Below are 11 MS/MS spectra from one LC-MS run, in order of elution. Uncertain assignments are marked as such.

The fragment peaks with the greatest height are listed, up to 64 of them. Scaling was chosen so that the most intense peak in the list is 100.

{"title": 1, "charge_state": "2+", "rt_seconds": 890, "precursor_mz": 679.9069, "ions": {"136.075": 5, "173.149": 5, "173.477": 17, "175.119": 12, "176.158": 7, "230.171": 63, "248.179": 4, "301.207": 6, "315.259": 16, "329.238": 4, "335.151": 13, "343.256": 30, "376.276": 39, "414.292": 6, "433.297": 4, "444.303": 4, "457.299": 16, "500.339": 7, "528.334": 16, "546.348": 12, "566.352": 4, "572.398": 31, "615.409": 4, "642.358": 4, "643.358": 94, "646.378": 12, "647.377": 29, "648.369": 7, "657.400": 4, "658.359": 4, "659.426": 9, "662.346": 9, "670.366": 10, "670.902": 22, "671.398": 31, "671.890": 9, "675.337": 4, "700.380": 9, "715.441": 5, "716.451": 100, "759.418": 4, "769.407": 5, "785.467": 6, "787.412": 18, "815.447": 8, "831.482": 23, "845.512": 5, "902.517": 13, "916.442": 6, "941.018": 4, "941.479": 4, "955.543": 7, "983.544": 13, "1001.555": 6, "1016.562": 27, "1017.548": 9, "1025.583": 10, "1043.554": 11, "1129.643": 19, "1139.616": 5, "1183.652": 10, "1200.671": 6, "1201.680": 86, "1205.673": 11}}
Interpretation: (tmt)-LNAN(deam)GSPVK(tmt), probability 99%
Monoisotopic mass: 1357.7971 Da
Mass error: +1.6 ppm
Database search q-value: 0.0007
Ions assigned: 230.171 -> cleaved tag, 315.259 -> a1, 343.256 -> b1, 376.276 -> y1, 457.299 -> b2, 500.339 -> a3, 528.334 -> b3, 572.398 -> y3, 643.358 -> b4, 659.426 -> y4, 670.902 -> parent-H2O^2+, 671.398 -> parent-NH3^2+, 700.380 -> b5, 716.451 -> y5, 759.418 -> a6, 769.407 -> b6-H2O, 787.412 -> b6, 831.482 -> y6, 902.517 -> y7, 955.543 -> a8, 983.544 -> b8, 1016.562 -> y8

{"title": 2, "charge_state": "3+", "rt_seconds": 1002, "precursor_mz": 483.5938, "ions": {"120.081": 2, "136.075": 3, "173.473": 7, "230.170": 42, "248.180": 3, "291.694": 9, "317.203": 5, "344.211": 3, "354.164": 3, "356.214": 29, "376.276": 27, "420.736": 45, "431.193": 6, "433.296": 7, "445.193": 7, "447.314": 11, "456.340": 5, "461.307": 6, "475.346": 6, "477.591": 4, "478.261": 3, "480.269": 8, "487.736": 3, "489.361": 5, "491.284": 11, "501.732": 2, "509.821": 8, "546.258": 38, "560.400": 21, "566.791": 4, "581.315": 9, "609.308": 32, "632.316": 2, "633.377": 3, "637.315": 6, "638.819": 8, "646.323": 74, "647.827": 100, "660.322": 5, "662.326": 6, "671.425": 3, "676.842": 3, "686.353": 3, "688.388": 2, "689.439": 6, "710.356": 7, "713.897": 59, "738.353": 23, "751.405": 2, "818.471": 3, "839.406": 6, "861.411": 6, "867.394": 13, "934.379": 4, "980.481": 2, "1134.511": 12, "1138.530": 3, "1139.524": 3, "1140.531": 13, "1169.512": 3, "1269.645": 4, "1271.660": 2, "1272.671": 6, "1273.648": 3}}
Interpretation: (tmt)-SYEEELAK(tmt) + a sodium ion in place of a proton (+21.982 Da) (site open), probability 90%
Ions assigned: 136.075 -> imm(Y), 230.170 -> cleaved tag, 317.203 -> b1, 356.214 -> y4^2+, 376.276 -> y1, 420.736 -> y5^2+, 447.314 -> y2, 477.591 -> parent-H2O^3+, 480.269 -> b2, 560.400 -> y3, 566.791 -> y7^2+, 581.315 -> a3, 609.308 -> b3, 710.356 -> a4, 738.353 -> b4

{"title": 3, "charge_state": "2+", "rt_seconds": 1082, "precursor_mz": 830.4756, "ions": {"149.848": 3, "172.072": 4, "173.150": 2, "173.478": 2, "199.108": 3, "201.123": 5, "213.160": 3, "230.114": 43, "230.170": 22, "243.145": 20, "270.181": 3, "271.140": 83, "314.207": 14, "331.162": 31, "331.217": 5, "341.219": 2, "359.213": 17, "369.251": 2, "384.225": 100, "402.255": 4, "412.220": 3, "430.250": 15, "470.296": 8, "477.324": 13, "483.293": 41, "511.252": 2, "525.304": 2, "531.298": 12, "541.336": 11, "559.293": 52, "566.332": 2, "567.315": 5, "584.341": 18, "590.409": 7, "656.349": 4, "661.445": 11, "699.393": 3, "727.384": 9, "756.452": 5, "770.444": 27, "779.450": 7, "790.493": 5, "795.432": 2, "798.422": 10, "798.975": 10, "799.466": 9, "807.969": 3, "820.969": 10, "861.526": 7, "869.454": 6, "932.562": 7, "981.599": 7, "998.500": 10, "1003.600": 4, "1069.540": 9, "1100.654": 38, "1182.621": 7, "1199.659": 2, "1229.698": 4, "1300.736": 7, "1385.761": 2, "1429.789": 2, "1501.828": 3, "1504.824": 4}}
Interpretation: (tmt)-EAEPAAAEALK(tmt)T picked at isotope +1, probability 99%
Monoisotopic mass: 1657.9292 Da
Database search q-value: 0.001
Ions assigned: 230.170 -> cleaved tag, 331.217 -> a1, 359.213 -> b1, 402.255 -> a2, 430.250 -> b2, 477.324 -> y2, 511.252 -> int. PAAAEA, 531.298 -> a3, 559.293 -> b3, 590.409 -> y3, 656.349 -> b4, 661.445 -> y4, 699.393 -> a5, 727.384 -> b5, 770.444 -> b11^2+, 790.493 -> y5, 798.422 -> b6, 820.969 -> parent-H2O^2+, 861.526 -> y6, 869.454 -> b7, 932.562 -> y7, 998.500 -> b8, 1003.600 -> y8, 1069.540 -> b9, 1100.654 -> y9, 1182.621 -> b10, 1229.698 -> y10, 1300.736 -> y11

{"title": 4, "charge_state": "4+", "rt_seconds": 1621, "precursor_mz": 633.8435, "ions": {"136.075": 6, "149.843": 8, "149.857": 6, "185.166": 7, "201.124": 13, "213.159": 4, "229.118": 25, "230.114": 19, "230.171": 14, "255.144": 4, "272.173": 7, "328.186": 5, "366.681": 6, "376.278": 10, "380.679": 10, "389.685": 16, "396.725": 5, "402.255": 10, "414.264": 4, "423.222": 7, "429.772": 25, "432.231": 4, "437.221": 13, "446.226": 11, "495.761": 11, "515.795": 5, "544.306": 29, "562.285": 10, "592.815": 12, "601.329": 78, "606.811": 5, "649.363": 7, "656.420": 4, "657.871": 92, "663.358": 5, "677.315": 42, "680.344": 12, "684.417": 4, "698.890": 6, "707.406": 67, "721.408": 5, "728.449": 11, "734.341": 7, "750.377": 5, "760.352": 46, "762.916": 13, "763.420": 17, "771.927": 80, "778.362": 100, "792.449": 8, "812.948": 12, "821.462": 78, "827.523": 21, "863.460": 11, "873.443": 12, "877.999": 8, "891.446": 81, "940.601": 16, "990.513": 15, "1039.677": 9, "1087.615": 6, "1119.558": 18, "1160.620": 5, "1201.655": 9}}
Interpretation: (tmt)-ATC(cam)DTIVEVLNGGD(cam)ATK(tmt)PR, probability 55%
Ions assigned: 185.166 -> int. IV-CO, 201.124 -> int. VE-CO, 213.159 -> int. IV, 229.118 -> int. VE, 230.171 -> cleaved tag, 255.144 -> y2-NH3, 272.173 -> y2, 328.186 -> int. VEV, 402.255 -> b2, 515.795 -> y7^2+, 544.306 -> y8^2+, 562.285 -> b3, 592.815 -> y9-NH3^2+, 601.329 -> y9^2+, 649.363 -> y10-NH3^2+, 657.871 -> y10^2+, 677.315 -> b4, 698.890 -> y11-NH3^2+, 707.406 -> y11^2+, 760.352 -> b5-H2O, 762.916 -> y12-H2O^2+, 763.420 -> y12-NH3^2+, 771.927 -> y12^2+, 778.362 -> b5, 812.948 -> y13-NH3^2+, 821.462 -> y13^2+, 873.443 -> b6-H2O, 877.999 -> y14^2+, 891.446 -> b6, 990.513 -> b7, 1087.615 -> y8, 1119.558 -> b8, 1201.655 -> y9

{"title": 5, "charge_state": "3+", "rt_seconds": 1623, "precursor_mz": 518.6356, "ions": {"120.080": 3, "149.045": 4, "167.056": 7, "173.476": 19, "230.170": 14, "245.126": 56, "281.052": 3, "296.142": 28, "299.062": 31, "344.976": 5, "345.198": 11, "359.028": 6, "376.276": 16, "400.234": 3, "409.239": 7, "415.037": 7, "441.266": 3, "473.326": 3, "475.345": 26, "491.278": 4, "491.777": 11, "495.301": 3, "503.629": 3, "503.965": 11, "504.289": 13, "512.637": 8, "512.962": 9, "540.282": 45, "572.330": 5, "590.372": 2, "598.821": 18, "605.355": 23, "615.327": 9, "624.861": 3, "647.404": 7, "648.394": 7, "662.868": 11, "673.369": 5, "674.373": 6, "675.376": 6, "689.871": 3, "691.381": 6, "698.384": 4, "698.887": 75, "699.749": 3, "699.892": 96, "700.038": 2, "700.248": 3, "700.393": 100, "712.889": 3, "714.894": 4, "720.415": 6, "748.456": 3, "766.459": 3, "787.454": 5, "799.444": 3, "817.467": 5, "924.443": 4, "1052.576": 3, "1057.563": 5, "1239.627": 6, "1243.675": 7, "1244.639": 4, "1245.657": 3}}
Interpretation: not identified

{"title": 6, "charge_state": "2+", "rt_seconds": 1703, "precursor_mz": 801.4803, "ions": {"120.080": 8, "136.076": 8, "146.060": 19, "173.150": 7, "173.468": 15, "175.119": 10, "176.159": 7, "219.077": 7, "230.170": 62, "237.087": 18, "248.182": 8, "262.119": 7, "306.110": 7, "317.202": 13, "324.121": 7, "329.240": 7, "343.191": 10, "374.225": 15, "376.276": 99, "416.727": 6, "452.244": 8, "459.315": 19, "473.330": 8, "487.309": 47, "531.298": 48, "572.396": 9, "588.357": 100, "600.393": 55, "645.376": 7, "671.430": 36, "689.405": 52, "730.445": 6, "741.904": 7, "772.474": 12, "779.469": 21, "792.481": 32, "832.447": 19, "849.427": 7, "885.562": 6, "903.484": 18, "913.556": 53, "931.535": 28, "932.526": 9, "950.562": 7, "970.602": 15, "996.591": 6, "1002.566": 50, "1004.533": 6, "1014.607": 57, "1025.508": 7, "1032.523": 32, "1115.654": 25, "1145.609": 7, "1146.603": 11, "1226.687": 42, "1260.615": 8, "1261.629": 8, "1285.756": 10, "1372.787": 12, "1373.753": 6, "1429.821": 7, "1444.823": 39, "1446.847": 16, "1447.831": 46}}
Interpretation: (tmt)-SGLLAEITPDK(tmt), probability 99%
Monoisotopic mass: 1600.9442 Da
Mass error: +1.2 ppm
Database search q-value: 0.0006
Ions assigned: 230.170 -> cleaved tag, 317.202 -> b1, 374.225 -> b2, 376.276 -> y1, 459.315 -> a3, 487.309 -> b3, 572.396 -> a4, 588.357 -> y3, 600.393 -> b4, 671.430 -> b5, 689.405 -> y4, 792.481 -> parent-H2O^2+, 885.562 -> a7, 913.556 -> b7, 931.535 -> y6, 996.591 -> b8-H2O, 1002.566 -> y7, 1014.607 -> b8, 1115.654 -> y8, 1226.687 -> b10, 1285.756 -> y10

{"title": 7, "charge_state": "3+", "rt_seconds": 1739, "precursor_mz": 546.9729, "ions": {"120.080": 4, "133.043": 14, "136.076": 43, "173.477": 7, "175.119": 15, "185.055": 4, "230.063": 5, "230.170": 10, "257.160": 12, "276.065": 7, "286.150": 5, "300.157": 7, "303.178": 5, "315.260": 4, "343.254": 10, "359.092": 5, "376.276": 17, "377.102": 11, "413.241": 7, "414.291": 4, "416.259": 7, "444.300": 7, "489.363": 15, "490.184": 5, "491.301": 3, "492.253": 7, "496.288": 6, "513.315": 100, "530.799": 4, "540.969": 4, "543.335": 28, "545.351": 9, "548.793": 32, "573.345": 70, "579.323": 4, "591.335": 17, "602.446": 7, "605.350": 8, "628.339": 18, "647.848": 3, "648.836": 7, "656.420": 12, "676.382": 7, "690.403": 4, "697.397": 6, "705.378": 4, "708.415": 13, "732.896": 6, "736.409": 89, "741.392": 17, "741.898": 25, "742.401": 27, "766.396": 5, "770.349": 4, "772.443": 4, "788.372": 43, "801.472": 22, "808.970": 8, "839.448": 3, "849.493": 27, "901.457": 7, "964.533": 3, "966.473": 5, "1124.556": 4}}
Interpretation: (tmt)-IAEIPVGEAYLGR, carrying a sodium ion in place of a proton (+21.982 Da) at an undetermined site, probability 90%
Ions assigned: 136.076 -> imm(Y), 175.119 -> y1, 230.170 -> cleaved tag, 315.260 -> a1, 343.254 -> b1, 414.291 -> b2, 492.253 -> y9^2+, 540.969 -> parent-H2O^3+, 543.335 -> b3, 548.793 -> y10^2+, 579.323 -> y5, 648.836 -> y12^2+, 656.420 -> b4, 770.349 -> y7-NH3, 966.473 -> y9-NH3

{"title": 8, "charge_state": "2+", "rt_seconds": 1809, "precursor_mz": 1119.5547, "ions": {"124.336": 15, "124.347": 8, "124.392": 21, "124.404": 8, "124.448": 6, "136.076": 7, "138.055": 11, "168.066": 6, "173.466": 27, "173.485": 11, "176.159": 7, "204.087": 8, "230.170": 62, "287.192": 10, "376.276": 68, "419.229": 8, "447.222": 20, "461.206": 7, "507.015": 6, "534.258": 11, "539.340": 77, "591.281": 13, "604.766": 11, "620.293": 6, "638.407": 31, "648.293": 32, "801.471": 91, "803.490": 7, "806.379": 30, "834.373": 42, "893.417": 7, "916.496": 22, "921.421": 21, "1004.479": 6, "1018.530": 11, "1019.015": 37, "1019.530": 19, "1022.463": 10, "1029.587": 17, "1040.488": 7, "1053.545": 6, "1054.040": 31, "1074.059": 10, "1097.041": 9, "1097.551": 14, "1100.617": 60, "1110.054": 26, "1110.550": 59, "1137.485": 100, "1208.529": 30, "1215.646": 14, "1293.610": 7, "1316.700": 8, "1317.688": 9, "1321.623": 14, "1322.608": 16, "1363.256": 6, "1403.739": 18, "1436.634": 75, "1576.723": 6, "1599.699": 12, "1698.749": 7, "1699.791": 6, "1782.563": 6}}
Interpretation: (tmt)-GC(cam)SGGWSTDALDYVYK(tmt) picked at isotope +1, probability 99%
Monoisotopic mass: 2236.0876 Da
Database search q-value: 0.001
Ions assigned: 136.076 -> imm(Y), 230.170 -> cleaved tag, 287.192 -> b1, 376.276 -> y1, 419.229 -> a2, 447.222 -> b2, 534.258 -> b3, 539.340 -> y2, 591.281 -> b4, 638.407 -> y3, 648.293 -> b5, 801.471 -> y4, 806.379 -> a6, 834.373 -> b6, 893.417 -> a7, 916.496 -> y5, 921.421 -> b7, 1022.463 -> b8, 1029.587 -> y6, 1100.617 -> y7, 1110.054 -> parent-H2O^2+, 1110.550 -> parent-NH3^2+, 1137.485 -> b9, 1208.529 -> b10, 1215.646 -> y8, 1293.610 -> a11, 1316.700 -> y9, 1321.623 -> b11, 1403.739 -> y10, 1436.634 -> b12, 1599.699 -> b13, 1698.749 -> b14

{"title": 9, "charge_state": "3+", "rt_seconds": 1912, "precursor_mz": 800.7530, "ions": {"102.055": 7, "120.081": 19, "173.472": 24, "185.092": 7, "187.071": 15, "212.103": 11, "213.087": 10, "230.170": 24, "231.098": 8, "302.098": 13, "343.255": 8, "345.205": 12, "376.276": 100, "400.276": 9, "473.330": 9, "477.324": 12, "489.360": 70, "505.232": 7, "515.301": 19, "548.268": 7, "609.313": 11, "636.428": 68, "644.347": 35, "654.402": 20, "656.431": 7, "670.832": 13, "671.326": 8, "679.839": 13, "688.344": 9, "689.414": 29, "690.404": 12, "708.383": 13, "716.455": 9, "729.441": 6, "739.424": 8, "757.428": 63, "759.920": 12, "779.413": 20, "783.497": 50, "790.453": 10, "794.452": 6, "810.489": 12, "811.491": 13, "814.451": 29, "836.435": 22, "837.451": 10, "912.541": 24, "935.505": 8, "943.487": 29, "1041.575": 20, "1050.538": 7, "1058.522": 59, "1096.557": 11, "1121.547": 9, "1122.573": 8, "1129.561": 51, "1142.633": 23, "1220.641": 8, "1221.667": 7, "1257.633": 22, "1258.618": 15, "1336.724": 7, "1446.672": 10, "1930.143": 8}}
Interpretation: (tmt)-AVDELGEDAQTEEFFIK(tmt) picked at isotope +1, probability 99%
Monoisotopic mass: 2398.2310 Da
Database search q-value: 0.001
Ions assigned: 102.055 -> imm(E), 120.081 -> imm(F), 187.071 -> int. GE, 213.087 -> int. TE-H2O, 230.170 -> cleaved tag, 231.098 -> int. TE, 302.098 -> int. GED, 376.276 -> y1, 400.276 -> b2, 489.360 -> y2, 515.301 -> b3, 636.428 -> y3, 644.347 -> b4, 739.424 -> b5-H2O, 757.428 -> b5, 783.497 -> y4, 814.451 -> b6, 912.541 -> y5, 943.487 -> b7, 1041.575 -> y6, 1058.522 -> b8, 1129.561 -> b9, 1142.633 -> y7

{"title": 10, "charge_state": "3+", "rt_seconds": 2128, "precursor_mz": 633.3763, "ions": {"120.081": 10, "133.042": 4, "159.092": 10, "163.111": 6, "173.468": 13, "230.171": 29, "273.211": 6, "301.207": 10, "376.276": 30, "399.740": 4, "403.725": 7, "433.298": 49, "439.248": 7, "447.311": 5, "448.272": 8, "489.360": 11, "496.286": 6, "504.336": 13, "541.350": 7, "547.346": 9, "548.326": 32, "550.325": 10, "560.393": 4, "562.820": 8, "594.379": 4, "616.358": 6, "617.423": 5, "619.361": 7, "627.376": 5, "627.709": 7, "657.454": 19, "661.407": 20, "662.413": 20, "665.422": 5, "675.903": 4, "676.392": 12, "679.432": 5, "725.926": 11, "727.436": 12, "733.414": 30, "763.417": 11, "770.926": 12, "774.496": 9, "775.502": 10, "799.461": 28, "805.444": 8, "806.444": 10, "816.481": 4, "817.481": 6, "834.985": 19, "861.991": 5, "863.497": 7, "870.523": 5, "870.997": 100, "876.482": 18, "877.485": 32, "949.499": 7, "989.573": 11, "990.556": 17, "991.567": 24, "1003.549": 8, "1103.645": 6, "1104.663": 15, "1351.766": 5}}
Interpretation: unidentified

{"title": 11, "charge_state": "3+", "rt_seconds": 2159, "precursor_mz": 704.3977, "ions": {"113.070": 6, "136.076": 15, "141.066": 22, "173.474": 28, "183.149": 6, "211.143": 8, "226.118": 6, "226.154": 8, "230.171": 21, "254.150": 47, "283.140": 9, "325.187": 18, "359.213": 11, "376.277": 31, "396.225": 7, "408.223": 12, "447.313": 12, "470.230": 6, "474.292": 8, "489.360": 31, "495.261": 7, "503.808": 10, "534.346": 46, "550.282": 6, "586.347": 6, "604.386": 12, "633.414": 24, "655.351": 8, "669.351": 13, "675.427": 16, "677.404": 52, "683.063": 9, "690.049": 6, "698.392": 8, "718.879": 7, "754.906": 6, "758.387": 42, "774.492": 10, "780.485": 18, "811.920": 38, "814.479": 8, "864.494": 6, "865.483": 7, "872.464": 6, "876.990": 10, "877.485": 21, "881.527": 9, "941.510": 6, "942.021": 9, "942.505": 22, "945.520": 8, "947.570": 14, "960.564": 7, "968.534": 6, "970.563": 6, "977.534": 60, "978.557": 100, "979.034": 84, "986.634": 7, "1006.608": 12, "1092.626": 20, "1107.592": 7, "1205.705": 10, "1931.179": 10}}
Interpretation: no reliable match

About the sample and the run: This one is from Chlamydomonas reinhardtii. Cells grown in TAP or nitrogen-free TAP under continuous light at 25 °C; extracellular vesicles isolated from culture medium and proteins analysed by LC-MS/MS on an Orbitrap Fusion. Experimental condition: material: extracellular vesicles from culture medium. Proteins were subjected to digestion with trypsin. Peptides were fragmented with HCD and the spectra were recorded on Orbitrap Fusion.